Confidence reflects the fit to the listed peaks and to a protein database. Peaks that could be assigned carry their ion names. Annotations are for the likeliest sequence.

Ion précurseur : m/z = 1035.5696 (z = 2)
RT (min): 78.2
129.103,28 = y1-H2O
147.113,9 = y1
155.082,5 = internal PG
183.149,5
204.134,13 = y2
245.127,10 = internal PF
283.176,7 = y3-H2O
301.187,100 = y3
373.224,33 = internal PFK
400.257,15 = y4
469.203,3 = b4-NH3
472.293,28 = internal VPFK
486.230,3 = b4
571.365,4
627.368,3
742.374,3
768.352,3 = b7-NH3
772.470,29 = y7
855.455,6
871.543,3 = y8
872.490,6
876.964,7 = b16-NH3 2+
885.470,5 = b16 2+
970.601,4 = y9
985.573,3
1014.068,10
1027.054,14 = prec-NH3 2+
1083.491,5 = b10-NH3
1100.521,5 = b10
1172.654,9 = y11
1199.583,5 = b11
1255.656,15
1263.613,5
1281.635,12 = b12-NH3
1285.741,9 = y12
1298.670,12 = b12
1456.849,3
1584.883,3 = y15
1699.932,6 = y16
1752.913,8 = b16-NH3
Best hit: [Carbamyl]-KAQDEGLLSDVVPFKVPGK (0.99)
Monoisotopic mass: 2069.1157 Da | Mass error: +4.3 ppm | Explained intensity: 86% | Backbone bonds with an ion: 11 of 18 | Precursor neutral mass: 2069.125 Da | Order not shown by the fragments: K1-Q3, E5-L7, S9-D10, P13-K15

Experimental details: organism=Homo sapiens. Experimental condition: material: liver tissue; method: LC-MS/MS, Q Exactive HF. The digestion used trypsin. For these spectra the fragmentation method was HCD.